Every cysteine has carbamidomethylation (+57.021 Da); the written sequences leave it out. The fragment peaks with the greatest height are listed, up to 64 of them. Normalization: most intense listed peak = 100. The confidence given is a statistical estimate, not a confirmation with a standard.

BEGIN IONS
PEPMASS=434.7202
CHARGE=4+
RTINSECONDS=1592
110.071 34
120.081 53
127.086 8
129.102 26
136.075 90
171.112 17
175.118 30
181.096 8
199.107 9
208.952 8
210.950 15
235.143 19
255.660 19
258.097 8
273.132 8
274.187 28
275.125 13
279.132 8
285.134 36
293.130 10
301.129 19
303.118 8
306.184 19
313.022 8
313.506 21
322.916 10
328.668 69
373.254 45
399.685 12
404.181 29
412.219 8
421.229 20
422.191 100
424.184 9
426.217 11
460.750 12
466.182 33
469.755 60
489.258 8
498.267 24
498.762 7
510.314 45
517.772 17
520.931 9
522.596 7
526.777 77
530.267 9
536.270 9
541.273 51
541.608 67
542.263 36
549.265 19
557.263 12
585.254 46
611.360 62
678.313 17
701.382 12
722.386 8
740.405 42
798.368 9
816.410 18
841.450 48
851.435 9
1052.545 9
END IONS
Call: FHHYVGGPTETHVVR (99%)
PTMs: none
Monoisotopic mass: 1734.8590 Da
Matched intensity: 69%
Neutral mass: 1734.852 Da
Order not shown by the fragments: none
Explained peaks: {"422.191": "b3", "136.075": "imm. Y", "526.777": "y10^2", "611.360": "y5", "469.755": "y8^2", "120.081": "imm. F", "841.450": "y7", "585.254": "b4", "510.314": "y4", "373.254": "y3", "740.405": "y6", "285.134": "b2", "110.071": "imm. H", "175.118": "y1", "404.181": "b3-H2O", "274.187": "y2", "498.267": "y9^2", "313.506": "y8^3", "421.229": "y7^2", "301.129": "int. HY", "255.660": "y4^2", "306.184": "y5^2", "517.772": "y10-H2O^2", "171.112": "int. PT-CO", "275.125": "int. HH", "460.750": "y8-H2O^2", "557.263": "a4", "399.685": "b7^2", "293.130": "b4^2", "530.267": "y14^3", "1052.545": "y10", "798.368": "b7", "199.107": "int. PT", "412.219": "y7-H2O^2", "181.096": "int. PT-H2O", "722.386": "y6-H2O", "489.258": "y9-H2O^2", "273.132": "int. HY-CO"}

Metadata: Organism: Homo sapiens. Precursor fragmentation: HCD.